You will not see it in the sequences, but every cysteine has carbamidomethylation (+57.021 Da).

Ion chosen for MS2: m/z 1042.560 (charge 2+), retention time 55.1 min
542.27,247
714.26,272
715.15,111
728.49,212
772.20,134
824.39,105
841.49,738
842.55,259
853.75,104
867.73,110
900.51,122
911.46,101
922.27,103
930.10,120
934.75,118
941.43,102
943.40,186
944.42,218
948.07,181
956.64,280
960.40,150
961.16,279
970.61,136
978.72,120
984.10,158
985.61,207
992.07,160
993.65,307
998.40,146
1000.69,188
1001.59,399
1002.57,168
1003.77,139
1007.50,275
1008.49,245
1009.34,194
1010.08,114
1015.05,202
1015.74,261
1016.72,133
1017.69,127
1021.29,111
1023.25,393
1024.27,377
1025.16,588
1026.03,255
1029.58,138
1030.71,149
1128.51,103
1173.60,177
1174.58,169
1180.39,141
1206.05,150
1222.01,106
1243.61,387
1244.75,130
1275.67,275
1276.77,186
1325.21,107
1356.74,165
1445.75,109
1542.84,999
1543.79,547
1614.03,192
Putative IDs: {"KEAAAAPGLGYVDLPNTQIR": 0.99}
Mods: none
Chemical formula: C92H150N26O29
Theoretical neutral mass: 2083.1062 Da
Backbone bonds with an ion: 8 of 19
Order not shown by the fragments: E2-A6, G8-L9, G10-Y11, P15-R20
Fragment ions: 728.49 is y6 | 841.49 is y7 | 956.64 is y8 | 1275.67 is y11 | 1445.75 is y13 | 1542.84 is y14 | 772.20 is y14(2+) | 978.72 is y19(2+) | 542.27 is b6 | 1029.58 is b11 | 1128.51 is b12 | 1243.61 is b13 | 1356.74 is b14 | 1001.59 is a11 | 842.55 is y7 isotope | 1244.75 is b13 isotope | 1276.77 is y11 isotope | 1543.79 is y14 isotope

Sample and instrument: Protein cleavage by trypsin. Peptide fragmentation: CID. The fragment scans are low resolution (about ±0.5 m/z).